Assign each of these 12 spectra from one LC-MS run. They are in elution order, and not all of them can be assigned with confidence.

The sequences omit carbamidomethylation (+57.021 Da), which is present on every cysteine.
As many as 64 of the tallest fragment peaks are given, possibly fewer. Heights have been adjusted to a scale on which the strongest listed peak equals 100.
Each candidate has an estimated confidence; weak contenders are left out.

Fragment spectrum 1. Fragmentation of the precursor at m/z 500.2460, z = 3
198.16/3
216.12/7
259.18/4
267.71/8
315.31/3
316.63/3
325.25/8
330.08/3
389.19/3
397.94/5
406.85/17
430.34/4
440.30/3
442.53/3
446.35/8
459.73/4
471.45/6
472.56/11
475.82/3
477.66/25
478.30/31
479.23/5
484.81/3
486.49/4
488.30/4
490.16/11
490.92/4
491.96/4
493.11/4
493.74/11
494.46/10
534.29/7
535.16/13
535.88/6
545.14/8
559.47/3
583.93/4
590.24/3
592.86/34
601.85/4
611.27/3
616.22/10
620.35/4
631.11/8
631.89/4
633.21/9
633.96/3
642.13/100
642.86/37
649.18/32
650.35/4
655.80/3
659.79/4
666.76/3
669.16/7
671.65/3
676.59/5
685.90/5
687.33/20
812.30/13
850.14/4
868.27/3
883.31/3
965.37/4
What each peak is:
534.29  y4
649.18  y5
325.25  y5 2+
812.30  y6
406.85  y6 2+
883.31  y7
477.66  y8 2+
535.16  y9 2+
592.86  y10 2+
642.13  y11 2+
216.12  b2
545.14  b5
616.22  b6
687.33  b7
965.37  b9
611.27  b11 2+
633.21  y11-H2O 2+
494.46  precursor-H2O 3+
650.35  y5 M+1
Proposed sequence: SKVDDAAYN[Deamidated]KQMK (prob. 99%)

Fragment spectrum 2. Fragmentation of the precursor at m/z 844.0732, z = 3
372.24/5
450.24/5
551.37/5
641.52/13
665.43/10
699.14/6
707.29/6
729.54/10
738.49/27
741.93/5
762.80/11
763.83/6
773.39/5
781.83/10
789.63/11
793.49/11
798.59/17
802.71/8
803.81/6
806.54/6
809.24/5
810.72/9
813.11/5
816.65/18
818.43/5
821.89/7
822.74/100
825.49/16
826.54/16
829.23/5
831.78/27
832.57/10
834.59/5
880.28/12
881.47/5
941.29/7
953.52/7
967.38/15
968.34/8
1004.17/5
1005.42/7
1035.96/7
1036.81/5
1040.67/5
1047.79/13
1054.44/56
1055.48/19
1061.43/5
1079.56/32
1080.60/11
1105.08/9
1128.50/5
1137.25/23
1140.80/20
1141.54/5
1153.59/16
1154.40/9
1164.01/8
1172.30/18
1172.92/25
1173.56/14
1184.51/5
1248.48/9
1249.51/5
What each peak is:
450.24  y4
551.37  y5
665.43  y6
793.49  y7
880.28  y8
967.38  y9
1054.44  y10
1153.59  y11
641.52  y12 2+
699.14  y13 2+
762.80  y15 2+
798.59  y16 2+
1035.96  y20 2+
1079.56  y21 2+
1137.25  y22 2+
1172.92  y23 2+
372.24  b4
707.29  b7
1005.42  b10
1248.48  b13
738.49  b15 2+
781.83  b16 2+
825.49  b17 2+
1040.67  b21 2+
789.63  y16-H2O 2+
818.43  b8-NH3
729.54  b15-H2O 2+
816.65  b17-H2O 2+
881.47  y8 M+1
968.34  y9 M+1
1055.48  y10 M+1
1154.40  y11 M+1
1249.51  b13 M+1
Proposed sequence: GKADSTM[Oxidation]QVAGADKVSSSQNTSTSR selected as M+1 (prob. 99%)

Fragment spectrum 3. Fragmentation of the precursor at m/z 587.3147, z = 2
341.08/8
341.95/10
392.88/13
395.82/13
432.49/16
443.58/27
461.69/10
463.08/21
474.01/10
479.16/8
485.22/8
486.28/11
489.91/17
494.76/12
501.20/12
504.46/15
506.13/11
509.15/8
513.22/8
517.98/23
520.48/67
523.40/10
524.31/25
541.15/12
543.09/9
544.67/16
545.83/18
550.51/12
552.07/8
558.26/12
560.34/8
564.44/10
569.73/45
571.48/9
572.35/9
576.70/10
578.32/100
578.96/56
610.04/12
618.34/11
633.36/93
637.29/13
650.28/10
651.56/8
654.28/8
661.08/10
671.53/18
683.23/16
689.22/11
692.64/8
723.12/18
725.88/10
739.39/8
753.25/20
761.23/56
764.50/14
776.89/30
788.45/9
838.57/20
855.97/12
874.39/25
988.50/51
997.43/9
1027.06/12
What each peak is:
463.08  y5
520.48  y6
633.36  y7
761.23  y8
874.39  y9
988.50  y10
541.15  b5
654.28  b6
524.31  b5-NH3
637.29  b6-NH3
513.22  a5
578.32  precursor-H2O 2+
Proposed sequence: GQNLQIGGSATK (prob. 99%)

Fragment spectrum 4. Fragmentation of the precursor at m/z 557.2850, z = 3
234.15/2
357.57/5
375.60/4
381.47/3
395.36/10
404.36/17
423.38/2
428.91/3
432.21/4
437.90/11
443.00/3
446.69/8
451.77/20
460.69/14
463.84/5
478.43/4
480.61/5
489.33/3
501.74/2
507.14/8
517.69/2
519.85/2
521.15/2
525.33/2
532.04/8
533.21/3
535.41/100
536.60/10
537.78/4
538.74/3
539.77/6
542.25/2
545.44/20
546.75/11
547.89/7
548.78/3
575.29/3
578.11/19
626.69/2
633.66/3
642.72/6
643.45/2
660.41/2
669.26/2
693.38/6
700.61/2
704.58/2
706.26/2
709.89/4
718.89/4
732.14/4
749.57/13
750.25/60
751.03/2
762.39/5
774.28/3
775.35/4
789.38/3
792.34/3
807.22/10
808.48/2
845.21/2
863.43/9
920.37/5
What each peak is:
578.11  y6
693.38  y7
750.25  y8
375.60  y8 2+
863.43  y9
432.21  y9 2+
539.77  y11 2+
807.22  b7
404.36  b7 2+
920.37  b8
460.69  b8 2+
489.33  b9 2+
546.75  b10 2+
789.38  b7-H2O
451.77  b8-H2O 2+
Proposed sequence: KSYVNNTLGN[Deamidated]GSTVSK (prob. 99%)

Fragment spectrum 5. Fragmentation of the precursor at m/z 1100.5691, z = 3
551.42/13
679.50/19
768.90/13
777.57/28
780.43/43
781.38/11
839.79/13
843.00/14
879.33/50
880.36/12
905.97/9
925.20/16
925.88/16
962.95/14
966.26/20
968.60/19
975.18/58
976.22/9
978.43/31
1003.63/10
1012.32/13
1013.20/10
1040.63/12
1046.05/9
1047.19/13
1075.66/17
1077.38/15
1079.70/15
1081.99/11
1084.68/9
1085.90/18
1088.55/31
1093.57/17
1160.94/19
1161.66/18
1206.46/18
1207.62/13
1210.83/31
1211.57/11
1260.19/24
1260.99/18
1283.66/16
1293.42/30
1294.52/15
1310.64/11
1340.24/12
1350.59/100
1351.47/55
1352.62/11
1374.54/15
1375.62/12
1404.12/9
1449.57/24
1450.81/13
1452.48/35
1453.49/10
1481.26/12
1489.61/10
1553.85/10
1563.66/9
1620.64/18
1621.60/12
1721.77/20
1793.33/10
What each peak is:
551.42  y5
780.43  y8
879.33  y9
978.43  y10
1093.57  y11
1206.46  y12
1293.42  y13
1350.59  y14
1449.57  y15
1563.66  y16
1620.64  y17
1721.77  y18
1404.12  y29 2+
1452.48  y30 2+
968.60  y30 3+
1012.32  y31 3+
1077.38  b9
839.79  b16 2+
925.88  b18 2+
975.18  b19 2+
1003.63  b20 2+
1047.19  b21 2+
1160.94  b23 2+
1210.83  b24 2+
1260.19  b25 2+
1310.64  b26 2+
1374.54  b28 2+
1489.61  b30 2+ or b14-NH3
781.38  y8 M+1
880.36  y9 M+1
1207.62  y12 M+1
1294.52  y13 M+1
1351.47  y14 M+1
1621.60  y17 M+1
Proposed sequence: TYMPKLNKTLTGSAATGNVGSIDVVTGATESSK selected as M+1 (prob. 95%)

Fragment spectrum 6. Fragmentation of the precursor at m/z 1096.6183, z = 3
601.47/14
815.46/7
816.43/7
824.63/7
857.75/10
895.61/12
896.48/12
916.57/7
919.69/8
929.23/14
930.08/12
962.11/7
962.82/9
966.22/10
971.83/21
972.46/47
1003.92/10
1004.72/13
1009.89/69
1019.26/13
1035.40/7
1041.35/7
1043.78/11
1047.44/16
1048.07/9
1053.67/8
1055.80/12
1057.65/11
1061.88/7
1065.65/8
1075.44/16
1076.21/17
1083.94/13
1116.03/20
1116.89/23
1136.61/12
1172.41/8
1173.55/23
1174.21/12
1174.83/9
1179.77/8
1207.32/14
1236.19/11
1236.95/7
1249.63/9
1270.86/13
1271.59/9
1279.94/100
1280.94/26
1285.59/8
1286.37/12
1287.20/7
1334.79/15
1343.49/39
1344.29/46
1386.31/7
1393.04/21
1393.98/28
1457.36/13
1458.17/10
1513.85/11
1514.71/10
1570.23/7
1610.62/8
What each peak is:
601.47  y5
815.46  y7
1065.65  y9
1136.61  y10
1249.63  y11
916.57  y16 2+
1116.03  y20 2+
1173.55  y21 2+
1279.94  y23 2+
1019.26  b19 2+
1075.44  b20 2+
1236.19  b23 2+
1285.59  b24 2+
857.75  b24 3+
1343.49  b25 2+
1457.36  b27 2+
1513.85  b28 2+
1570.23  b29 2+
1009.89  b28 3+ or b19-H2O 2+
1047.44  b29 3+ or y9-H2O
Proposed sequence: INSSVVKPDDAATRGQIFHIAHLVDVEIIK selected as M+2 (prob. 99%)

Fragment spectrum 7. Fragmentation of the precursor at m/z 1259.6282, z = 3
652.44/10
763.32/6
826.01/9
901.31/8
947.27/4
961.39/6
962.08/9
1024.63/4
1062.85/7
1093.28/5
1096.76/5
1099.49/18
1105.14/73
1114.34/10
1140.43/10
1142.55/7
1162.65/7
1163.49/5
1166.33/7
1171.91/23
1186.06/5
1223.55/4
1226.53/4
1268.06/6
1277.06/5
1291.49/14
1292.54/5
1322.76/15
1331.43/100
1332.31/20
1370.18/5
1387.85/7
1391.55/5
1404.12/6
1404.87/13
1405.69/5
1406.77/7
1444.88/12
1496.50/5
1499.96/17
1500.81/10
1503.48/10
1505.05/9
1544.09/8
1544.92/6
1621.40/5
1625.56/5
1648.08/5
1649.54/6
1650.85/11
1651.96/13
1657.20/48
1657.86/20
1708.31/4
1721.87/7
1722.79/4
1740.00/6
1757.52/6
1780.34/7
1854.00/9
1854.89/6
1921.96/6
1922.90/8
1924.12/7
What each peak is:
901.31  y8
1291.49  y11
1503.48  y13
1650.85  y14
826.01  y14 2+
1921.96  y17
961.39  y17 2+
1140.43  y20 2+
1331.43  y23 2+
1444.88  y25 2+
1657.20  y29 2+
1105.14  y29 3+
1757.52  y31 2+
1171.91  y31 3+
1114.34  b10
1496.50  b13
1322.76  y23-H2O 2+
1292.54  y11 M+1
1651.96  y14 M+1
1922.90  y17 M+1
Proposed sequence: VYAEPQAQNIPWVKN[Deamidated]DGVDFVLECTGFYTSKAK selected as M+1 (prob. 55%); VYAEPQAQNIPWVKNDGVDFVLECTGFYTSKAK selected as M+2 (prob. 25%); something else (prob. 20%)
The 1 Da shift has two readings: isotope or deamidation.

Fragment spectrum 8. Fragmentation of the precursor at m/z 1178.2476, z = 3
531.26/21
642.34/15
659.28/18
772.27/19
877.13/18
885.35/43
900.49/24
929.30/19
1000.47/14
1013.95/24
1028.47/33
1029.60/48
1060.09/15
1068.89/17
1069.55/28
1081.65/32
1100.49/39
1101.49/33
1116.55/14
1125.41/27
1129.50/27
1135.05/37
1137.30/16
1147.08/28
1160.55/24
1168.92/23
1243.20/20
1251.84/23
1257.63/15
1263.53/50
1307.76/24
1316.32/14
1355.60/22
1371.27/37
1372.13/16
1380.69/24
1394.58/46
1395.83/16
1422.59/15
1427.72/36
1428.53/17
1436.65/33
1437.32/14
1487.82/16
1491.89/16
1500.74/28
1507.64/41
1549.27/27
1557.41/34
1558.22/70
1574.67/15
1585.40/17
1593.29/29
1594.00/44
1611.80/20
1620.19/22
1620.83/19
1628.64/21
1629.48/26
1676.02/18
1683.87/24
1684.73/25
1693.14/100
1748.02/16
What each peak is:
531.26  y5
659.28  y6
772.27  y7
900.49  y8
1029.60  y9
1100.49  y10
1263.53  y11
1394.58  y12
1507.64  y13
1081.65  y30 3+
929.30  b9
1028.47  b10
1129.50  b11
1257.63  b13
1574.67  b16
1069.55  b21 2+
1135.05  b22 2+
1380.69  b26 2+
1437.32  b27 2+
1558.22  b29 2+
1594.00  b30 2+
1629.48  b31 2+
1693.14  b32 2+
642.34  y6-NH3
1013.95  y18-H2O 2+
1243.20  b24-H2O 2+
1307.76  b25-H2O 2+
1549.27  b29-H2O 2+
1620.19  b31-H2O 2+
1000.47  a10
1101.49  y10 M+1
Proposed sequence: SSDPTKVDVVTGATESSN[Deamidated]TFIMYAEQLQNAAQK selected as M+1 (prob. 65%); SSDPTKVDVVTGATESSNTFIMYAEQLQNAAQK selected as M+2 (prob. 25%)
The 1 Da shift has two readings: isotope or deamidation.

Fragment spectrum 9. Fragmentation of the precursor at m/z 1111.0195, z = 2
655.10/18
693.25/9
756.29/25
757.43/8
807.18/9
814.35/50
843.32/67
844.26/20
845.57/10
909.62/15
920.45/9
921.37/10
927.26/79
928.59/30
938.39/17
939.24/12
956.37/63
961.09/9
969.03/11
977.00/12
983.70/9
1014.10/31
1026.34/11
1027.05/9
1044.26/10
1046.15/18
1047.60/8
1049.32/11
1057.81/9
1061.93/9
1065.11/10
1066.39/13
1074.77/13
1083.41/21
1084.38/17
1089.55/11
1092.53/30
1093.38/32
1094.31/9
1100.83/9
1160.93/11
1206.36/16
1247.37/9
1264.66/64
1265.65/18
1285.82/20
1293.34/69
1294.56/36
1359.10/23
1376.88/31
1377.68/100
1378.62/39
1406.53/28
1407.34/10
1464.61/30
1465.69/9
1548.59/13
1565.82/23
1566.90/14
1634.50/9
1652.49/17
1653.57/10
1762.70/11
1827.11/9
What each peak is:
655.10  y7
756.29  y8
843.32  y9
956.37  y10
1206.36  y12
1293.34  y13
1406.53  y14
1762.70  y17
814.35  b7
927.26  b8
1264.66  b11
1377.68  b12
1464.61  b13
1565.82  b14
909.62  b8-H2O
1083.41  b10-H2O
938.39  y10-H2O or y18 2+
757.43  y8 M+1
844.26  y9 M+1
1084.38  b10-H2O M+1
1265.65  b11 M+1
1378.62  b12 M+1
1407.34  y14 M+1
1465.69  b13 M+1
1566.90  b14 M+1
Proposed sequence: DNDLKDILSSYLSTSSSSSSN selected as M+1 (prob. 99%)

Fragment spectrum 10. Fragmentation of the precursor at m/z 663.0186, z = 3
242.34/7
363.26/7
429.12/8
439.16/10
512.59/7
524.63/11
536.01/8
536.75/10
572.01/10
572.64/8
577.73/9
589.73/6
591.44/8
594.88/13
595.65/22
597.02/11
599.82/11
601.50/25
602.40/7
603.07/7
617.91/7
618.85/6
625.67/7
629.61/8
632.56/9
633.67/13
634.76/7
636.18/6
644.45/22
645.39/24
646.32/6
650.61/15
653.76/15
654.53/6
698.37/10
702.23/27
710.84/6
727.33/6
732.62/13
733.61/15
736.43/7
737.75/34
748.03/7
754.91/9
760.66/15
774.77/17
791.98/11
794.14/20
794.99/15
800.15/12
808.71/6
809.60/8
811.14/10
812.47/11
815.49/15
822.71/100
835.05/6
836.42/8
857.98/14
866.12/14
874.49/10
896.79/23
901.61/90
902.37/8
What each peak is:
536.75  y9 2+
572.01  y10 2+
645.39  y11 2+
702.23  y12 2+
737.75  y13 2+
822.71  y15 2+
901.61  y17 2+
698.37  b8
Proposed sequence: IASAGIANFAPLDEQN[Deamidated]AKR (prob. 40%); IASAGIANFAPLDEQNAKR selected as M+1 (prob. 30%); IASAGIANFAPLDEQ[Deamidated]NAKR (prob. 20%)

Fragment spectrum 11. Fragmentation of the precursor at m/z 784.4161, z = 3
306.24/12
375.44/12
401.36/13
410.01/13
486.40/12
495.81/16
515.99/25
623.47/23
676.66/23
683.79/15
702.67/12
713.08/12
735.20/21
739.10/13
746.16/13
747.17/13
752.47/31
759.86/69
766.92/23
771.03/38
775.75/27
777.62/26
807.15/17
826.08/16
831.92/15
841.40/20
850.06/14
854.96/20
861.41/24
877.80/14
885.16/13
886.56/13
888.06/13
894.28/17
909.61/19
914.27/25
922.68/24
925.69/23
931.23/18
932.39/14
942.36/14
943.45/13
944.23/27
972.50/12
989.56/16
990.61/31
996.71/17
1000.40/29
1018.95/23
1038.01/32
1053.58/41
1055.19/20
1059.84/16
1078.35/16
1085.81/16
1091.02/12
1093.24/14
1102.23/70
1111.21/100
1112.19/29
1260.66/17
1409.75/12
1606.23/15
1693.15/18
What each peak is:
861.41  y8
989.56  y9
1260.66  y12
1053.58  y21 2+
1111.21  y22 2+
942.36  b10
909.61  b18 2+
1038.01  b21 2+
1102.23  b22 2+
972.50  y9-NH3
1093.24  b22-H2O 2+
735.20  b22 3+ or y22-H2O 3+
Proposed sequence: KDATAAVDAVFASIQDTLAKGEK selected as M+2 (prob. 80%); KDATAAVDAVFASIQ[Deamidated]DTLAKGEK selected as M+1 (prob. 20%)
The 1 Da shift has two readings: isotope or deamidation.

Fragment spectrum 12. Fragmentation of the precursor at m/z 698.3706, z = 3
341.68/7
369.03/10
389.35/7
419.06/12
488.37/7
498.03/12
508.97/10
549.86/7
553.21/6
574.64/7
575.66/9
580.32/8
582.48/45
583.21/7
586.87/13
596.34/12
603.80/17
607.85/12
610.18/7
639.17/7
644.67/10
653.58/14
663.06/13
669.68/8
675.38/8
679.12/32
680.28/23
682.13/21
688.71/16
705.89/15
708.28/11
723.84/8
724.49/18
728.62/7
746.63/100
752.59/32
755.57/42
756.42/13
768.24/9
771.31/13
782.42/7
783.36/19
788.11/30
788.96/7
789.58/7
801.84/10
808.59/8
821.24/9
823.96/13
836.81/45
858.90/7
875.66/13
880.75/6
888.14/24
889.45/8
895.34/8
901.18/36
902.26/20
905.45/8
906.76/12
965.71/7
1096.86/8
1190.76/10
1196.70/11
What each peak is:
419.06  y3
782.42  y6
895.34  y7
788.11  b8
705.89  b14 2+
755.57  b15 2+
836.81  b16 2+
663.06  y5-H2O
746.63  b15-H2O 2+
901.18  b9 or b17 2+
788.96  b8 M+1
Proposed sequence: TADQAGMIIPVVITVYEDR selected as M+2 (prob. 99%)

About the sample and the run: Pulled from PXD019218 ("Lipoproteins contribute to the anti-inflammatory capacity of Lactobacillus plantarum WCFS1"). In terms of species, the sample is from Lactiplantibacillus plantarum WCFS1. Lactobacillus plantarum WCFS1 wild type and its lgt (prolipoprotein diacylglyceryl transferase) deletion mutant were compared by proteomics of culture supernatant proteins. The aim was to see how loss of lipoprotein acylation changes the secreted proteins, including release of lipoproteins. The enzyme used for digestion was trypsin. Fragmentation was carried out by CID, with LTQ Orbitrap as the instrument. The fragment scans are low resolution (about ±0.5 m/z).